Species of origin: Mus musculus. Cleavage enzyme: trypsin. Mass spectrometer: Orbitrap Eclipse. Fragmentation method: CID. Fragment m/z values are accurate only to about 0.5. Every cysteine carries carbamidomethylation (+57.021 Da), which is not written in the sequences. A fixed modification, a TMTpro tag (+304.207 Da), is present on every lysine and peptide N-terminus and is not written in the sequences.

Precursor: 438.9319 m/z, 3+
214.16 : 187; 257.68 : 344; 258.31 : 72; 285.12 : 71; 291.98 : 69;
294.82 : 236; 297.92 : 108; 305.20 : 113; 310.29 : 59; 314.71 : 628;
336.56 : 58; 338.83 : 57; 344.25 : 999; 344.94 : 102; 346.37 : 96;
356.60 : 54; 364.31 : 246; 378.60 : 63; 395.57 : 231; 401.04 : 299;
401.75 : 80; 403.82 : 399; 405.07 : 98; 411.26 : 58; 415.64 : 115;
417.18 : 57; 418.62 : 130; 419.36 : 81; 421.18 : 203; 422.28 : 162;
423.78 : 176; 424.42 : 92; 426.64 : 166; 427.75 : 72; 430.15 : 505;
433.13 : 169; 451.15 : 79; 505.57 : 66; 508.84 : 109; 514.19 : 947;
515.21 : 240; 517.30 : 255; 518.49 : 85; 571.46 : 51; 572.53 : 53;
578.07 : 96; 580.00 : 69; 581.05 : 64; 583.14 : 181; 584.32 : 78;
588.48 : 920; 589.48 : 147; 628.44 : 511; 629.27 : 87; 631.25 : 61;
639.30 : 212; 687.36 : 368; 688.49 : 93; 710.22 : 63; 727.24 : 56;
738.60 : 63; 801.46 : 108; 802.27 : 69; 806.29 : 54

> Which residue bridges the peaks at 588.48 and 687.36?
Subtraction gives 98.88, which matches the residue mass of valine (V) (99.07).

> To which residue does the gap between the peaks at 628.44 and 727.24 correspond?
The spacing comes out at 98.80. That corresponds to valine (V), residue mass 99.07.

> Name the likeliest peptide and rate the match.
- VLAVNPQNR, 99%

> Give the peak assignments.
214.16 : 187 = unassigned; 257.68 : 344 = y4++; 258.31 : 72 = unassigned; 285.12 : 71 = unassigned; 291.98 : 69 = unassigned;
294.82 : 236 = unassigned; 297.92 : 108 = unassigned; 305.20 : 113 = unassigned; 310.29 : 59 = unassigned; 314.71 : 628 = y5++;
336.56 : 58 = unassigned; 338.83 : 57 = unassigned; 344.25 : 999 = b4++; 344.94 : 102 = unassigned; 346.37 : 96 = unassigned;
356.60 : 54 = unassigned; 364.31 : 246 = y6++; 378.60 : 63 = unassigned; 395.57 : 231 = unassigned; 401.04 : 299 = unassigned;
401.75 : 80 = unassigned; 403.82 : 399 = unassigned; 405.07 : 98 = unassigned; 411.26 : 58 = unassigned; 415.64 : 115 = unassigned;
417.18 : 57 = y3; 418.62 : 130 = unassigned; 419.36 : 81 = unassigned; 421.18 : 203 = unassigned; 422.28 : 162 = unassigned;
423.78 : 176 = unassigned; 424.42 : 92 = unassigned; 426.64 : 166 = unassigned; 427.75 : 72 = unassigned; 430.15 : 505 = unassigned;
433.13 : 169 = precursor-H2O+++; 451.15 : 79 = unassigned; 505.57 : 66 = unassigned; 508.84 : 109 = unassigned; 514.19 : 947 = y4;
515.21 : 240 = y4 isotope; 517.30 : 255 = b2; 518.49 : 85 = b2 isotope; 571.46 : 51 = unassigned; 572.53 : 53 = unassigned;
578.07 : 96 = unassigned; 580.00 : 69 = unassigned; 581.05 : 64 = unassigned; 583.14 : 181 = unassigned; 584.32 : 78 = unassigned;
588.48 : 920 = b3; 589.48 : 147 = b3 isotope; 628.44 : 511 = y5; 629.27 : 87 = y5 isotope; 631.25 : 61 = unassigned;
639.30 : 212 = unassigned; 687.36 : 368 = b4; 688.49 : 93 = b4 isotope; 710.22 : 63 = unassigned; 727.24 : 56 = y6;
738.60 : 63 = unassigned; 801.46 : 108 = b5; 802.27 : 69 = b5 isotope; 806.29 : 54 = unassigned

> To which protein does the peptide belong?
Peptidyl-prolyl cis-trans isomerase FKBP5 (Fkbp5, Q64378), residues 377 to 385.

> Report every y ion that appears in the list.
y3, y4, y5 and y6.

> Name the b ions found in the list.
b2, b3, b4 and b5.